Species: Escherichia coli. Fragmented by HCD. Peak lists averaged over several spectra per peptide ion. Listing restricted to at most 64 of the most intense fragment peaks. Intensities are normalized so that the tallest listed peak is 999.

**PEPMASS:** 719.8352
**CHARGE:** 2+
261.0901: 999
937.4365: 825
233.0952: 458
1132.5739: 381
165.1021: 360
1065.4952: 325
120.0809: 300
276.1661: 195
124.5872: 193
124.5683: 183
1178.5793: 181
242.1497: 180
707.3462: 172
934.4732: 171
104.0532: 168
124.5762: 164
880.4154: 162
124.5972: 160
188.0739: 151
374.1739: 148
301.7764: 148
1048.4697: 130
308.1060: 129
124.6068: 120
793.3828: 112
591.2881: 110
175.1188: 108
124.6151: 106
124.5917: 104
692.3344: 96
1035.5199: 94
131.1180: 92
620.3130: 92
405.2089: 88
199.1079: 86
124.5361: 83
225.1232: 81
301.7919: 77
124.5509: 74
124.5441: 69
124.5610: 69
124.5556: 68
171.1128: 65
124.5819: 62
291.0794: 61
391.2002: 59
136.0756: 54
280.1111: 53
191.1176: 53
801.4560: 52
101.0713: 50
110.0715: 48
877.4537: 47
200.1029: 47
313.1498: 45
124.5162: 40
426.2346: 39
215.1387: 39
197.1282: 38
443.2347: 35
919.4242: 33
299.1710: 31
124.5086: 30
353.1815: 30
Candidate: MELQGSTTWETR, probability 0.99
Modifications: none; Elemental formula: C60H95N17O22S; Calculated monoisotopic mass: 1437.6558 Da; Bond coverage: 10 of 11; From protein: Mating pair stabilization protein TraN (traN, P24082); Protein's organism: Escherichia coli
Fragment assignments: [(261.0901, "b2"), (937.4365, "y8"), (233.0952, "a2"), (1065.4952, "y9"), (276.1661, "y2"), (1178.5793, "y10"), (242.1497, "internal-LQ"), (104.0532, "Imm-M"), (880.4154, "y7"), (374.1739, "b3"), (1048.4697, "y9-NH3"), (793.3828, "y6"), (591.2881, "y4"), (175.1188, "y1"), (692.3344, "y5"), (405.2089, "y3"), (101.0713, "Imm-Q"), (919.4242, "y8-H2O"), (299.1710, "internal-LQG")]